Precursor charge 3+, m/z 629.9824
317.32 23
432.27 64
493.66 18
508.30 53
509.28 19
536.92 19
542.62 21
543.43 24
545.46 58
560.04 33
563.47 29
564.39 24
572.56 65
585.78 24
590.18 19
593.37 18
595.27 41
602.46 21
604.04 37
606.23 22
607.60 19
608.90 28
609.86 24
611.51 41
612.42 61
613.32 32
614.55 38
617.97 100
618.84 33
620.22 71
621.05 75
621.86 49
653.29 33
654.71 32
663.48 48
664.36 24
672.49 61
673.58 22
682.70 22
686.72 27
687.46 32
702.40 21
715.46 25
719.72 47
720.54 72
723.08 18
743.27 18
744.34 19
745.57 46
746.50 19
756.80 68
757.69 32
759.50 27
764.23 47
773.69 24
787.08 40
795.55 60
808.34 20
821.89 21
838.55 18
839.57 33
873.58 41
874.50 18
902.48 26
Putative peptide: ACSNNQGNLLQLSIDAAR
Estimated confidence: almost certain
Precursor mass error: -0.8 ppm
Share of listed intensity explained: 24%
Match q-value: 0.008
Protein: methylmalonyl-CoA mutase (CGI_10009501, K1QE55)
Location: 527-544
Residues the ladder does not order: A1-G7, N8-L9, L12-S13, A17-R18
Explained peaks: b11^2 = 572.56; y4 = 432.27; b13^2 = 672.49; y5 = 545.46; b10^2 = 508.30; y7 = 745.57; y8 = 873.58; b11-18^2 = 563.47; b9 = 902.48; y3 = 317.32; b16^2 = 821.89; y11^2 = 607.60; y7 13C = 746.50; y8 13C = 874.50

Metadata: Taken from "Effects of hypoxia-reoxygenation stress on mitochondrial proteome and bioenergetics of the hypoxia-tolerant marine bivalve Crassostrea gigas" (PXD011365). Sample origin: Magallana gigas. Recorded for this sample: material: gill mitochondria; extract: phosphoprotein-enriched mitochondrial proteins. Protease: trypsin. The fragment scans are low resolution (about ±0.5 m/z).